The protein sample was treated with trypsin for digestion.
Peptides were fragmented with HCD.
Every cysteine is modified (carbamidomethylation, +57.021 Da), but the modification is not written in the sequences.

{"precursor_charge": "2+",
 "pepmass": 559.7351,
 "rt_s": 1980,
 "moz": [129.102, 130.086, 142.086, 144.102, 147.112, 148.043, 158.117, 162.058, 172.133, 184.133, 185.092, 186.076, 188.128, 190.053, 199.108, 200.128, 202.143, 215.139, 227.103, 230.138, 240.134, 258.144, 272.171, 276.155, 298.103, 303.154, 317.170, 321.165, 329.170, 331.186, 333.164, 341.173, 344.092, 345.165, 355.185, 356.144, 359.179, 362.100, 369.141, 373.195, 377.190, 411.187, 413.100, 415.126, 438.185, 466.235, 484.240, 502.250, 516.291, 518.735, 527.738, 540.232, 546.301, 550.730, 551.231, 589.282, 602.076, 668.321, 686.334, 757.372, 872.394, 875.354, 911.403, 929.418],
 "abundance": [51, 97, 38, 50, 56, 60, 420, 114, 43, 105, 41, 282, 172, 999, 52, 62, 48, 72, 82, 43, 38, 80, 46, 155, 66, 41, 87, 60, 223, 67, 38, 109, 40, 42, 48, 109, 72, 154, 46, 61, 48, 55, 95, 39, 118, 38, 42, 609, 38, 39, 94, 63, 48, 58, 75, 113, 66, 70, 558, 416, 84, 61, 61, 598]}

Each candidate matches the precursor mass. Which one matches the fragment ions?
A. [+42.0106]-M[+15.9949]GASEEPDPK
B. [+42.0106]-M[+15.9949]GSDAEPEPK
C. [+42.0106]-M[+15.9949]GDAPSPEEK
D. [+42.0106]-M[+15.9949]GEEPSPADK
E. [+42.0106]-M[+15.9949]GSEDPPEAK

Candidate C.

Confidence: 99%
Ions assigned: {"y1-H2O": 129.102, "y1-NH3": 130.086, "y1": 147.112, "a1": 162.058, "internal PS": 185.092, "b1": 190.053, "internal PE-CO": 199.108, "internal PE": 227.103, "y2-H2O": 258.144, "y2": 276.155, "b3-CH4SO": 298.103, "b3-H2O": 344.092, "internal PEE": 356.144, "b3": 362.100, "b4-CH4SO": 369.141, "internal PSPE": 411.187, "b4-H2O": 415.126, "y4-H2O": 484.240, "y4": 502.250, "precursor-CH4SO++": 527.738, "internal PSPEE": 540.232, "precursor-H2O++": 550.730, "precursor-H2O++ isotope": 551.231, "y5": 589.282, "y6-H2O": 668.321, "y6": 686.334, "y7": 757.372, "y8": 872.394, "y9-H2O": 911.403, "y9": 929.418}